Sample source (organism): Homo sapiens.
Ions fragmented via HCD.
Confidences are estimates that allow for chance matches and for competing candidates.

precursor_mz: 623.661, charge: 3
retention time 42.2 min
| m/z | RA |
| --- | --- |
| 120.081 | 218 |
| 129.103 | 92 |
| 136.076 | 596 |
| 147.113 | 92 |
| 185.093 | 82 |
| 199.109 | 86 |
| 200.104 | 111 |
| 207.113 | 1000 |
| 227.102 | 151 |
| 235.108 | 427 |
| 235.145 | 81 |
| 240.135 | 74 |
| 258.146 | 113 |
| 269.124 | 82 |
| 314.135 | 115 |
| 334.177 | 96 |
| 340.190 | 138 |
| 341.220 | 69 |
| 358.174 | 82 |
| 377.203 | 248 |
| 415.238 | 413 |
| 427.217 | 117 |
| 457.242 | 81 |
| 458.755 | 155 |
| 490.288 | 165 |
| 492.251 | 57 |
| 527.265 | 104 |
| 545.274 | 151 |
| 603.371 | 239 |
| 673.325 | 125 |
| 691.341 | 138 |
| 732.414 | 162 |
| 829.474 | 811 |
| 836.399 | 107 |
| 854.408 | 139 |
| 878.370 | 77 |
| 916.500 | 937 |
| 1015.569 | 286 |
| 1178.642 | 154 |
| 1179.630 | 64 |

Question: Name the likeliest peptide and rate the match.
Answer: SFVGTAQYVSPELLTEK [0.99]

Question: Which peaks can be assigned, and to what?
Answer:
120.081  F immonium
129.103  y1-H2O
136.076  Y immonium
147.113  y1
185.093  internal-SP
199.109  internal-PE-CO
200.104  internal-AQ
207.113  a2
227.102  internal-PE
235.108  b2
258.146  y2-H2O
314.135  internal-SPE
334.177  b3
340.190  internal-PEL
358.174  internal-GTAQ
377.203  y3
415.238  y7++
427.217  internal-SPEL
458.755  y8++
490.288  y4
492.251  b5
545.274  b6-H2O
603.371  y5
673.325  b7-H2O
691.341  b7
732.414  y6
829.474  y7
836.399  b8-H2O
854.408  b8
916.500  y8
1015.569  y9
1178.642  y10

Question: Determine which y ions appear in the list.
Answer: y1, y3, y4, y5, y6, y7, y8, y9 and y10.

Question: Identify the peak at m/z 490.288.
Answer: At m/z 490.288: y4, corresponding to the last 4 residues (LTEK), charge 1+.

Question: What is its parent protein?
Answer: 3-phosphoinositide-dependent protein kinase 1 (PDPK1, O15530), residues 241 to 257; number of other genes with the same peptide: 1.

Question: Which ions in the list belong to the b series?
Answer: b2, b3, b5, b7 and b8.